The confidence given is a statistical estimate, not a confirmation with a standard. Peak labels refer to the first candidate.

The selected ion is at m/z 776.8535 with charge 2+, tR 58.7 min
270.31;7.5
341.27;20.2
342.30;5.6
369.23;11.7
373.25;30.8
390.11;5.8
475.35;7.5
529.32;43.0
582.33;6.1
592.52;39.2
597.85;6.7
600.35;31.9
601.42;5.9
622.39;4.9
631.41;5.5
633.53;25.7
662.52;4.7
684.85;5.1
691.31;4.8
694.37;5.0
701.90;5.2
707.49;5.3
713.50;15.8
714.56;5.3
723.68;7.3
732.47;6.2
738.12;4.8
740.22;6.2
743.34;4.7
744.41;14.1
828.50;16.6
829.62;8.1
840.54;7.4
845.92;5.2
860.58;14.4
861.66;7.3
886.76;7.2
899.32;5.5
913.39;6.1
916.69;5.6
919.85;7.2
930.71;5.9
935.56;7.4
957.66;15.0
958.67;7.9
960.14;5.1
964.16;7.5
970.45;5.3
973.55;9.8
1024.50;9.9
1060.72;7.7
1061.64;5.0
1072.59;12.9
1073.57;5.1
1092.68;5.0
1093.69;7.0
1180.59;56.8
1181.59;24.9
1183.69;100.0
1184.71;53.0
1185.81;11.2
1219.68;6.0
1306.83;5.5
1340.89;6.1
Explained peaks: 373.25 [y4]; 529.32 [y5]; 600.35 [y6]; 601.42 [y6 iso1]; 713.50 [y7]; 714.56 [y7 iso1]; 828.50 [y8]; 829.62 [y8 iso1]; 957.66 [y9]; 958.67 [y9 iso1]; 1024.50 [b9]; 1072.59 [y10]; 1073.57 [y10 iso1]; 1180.59 [b10]; 1181.59 [b10 iso1]; 1219.68 [y11]; 1306.83 [y12]
Shortlist:
1) MDSFDEDLARPSGL: firm, 99%
Precursor mass error: +3.2 ppm
Explained intensity: 37%
Cleavages seen: 9 of 13
Protein match: Thyroid hormone receptor-associated protein 3 (THRAP3, Q9Y2W1)
Position in protein: 573-586
Organism: Homo sapiens
Measured neutral mass: 1551.692 Da
Specificity: one end was not made by the enzyme
Order not shown by the fragments: M1-D2, P11-L14

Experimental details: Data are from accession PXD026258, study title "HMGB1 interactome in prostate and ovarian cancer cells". The sample was obtained from Homo sapiens. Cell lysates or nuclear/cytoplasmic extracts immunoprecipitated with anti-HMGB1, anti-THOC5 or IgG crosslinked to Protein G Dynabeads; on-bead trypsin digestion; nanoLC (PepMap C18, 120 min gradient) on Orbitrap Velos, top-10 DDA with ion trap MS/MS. Experimental condition: material: cancer cells. The protease used was trypsin. Instrument used: LTQ Orbitrap Velos. Fragmentation used: CID. The fragment scans are low resolution (about ±0.5 m/z).